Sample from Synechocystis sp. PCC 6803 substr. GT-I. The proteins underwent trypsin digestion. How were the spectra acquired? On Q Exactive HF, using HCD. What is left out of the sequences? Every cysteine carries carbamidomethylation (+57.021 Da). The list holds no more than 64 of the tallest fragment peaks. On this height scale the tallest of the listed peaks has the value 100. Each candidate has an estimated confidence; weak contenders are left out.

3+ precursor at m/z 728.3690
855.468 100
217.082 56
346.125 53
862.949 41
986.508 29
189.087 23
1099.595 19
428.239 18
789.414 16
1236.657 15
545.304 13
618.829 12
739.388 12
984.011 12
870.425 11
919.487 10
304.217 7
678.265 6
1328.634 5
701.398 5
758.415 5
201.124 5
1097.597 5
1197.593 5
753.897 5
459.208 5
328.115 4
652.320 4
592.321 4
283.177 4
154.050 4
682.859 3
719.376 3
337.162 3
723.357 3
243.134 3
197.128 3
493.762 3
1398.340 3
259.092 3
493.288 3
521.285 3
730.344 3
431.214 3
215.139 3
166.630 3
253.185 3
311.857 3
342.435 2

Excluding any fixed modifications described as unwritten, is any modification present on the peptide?
No modifications to list.

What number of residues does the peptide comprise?
It has 21 residues.

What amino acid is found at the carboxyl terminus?
Arginine (R).

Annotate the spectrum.
- 545.304: y5+
- 701.398: y7+ +GV
- 758.415: y8+ +G
- 855.468: y9+ +P
- 428.239: y9++
- 986.508: y10+ +M
- 493.762: y10++
- 1099.595: y11+ +L
- 1236.657: y12+ +H
- 618.829: y12++
- 682.859: y13++ +Q
- 753.897: y15++ +AA
- 789.414: y16++ +A
- 862.949: y17++ +F
- 919.487: y18++ +I
- 984.011: y19++ +E
- 217.082: b2+ +SE
- 346.125: b3+ +E
- 459.208: b4+ +I
- 1197.593: b11+
- 1328.634: b12+ +M
- 328.115: b3-H2O+
- 730.344: b7-H2O+
- 189.087: a2+
- 431.214: a4+
- 197.128: internal PV
- 215.139: internal EI-CO
- 243.134: internal EI
- 259.092: internal EE
- 337.162: internal AQH

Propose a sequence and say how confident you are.
SEEIFAAAQHLMPGGVSSPVR - 0.99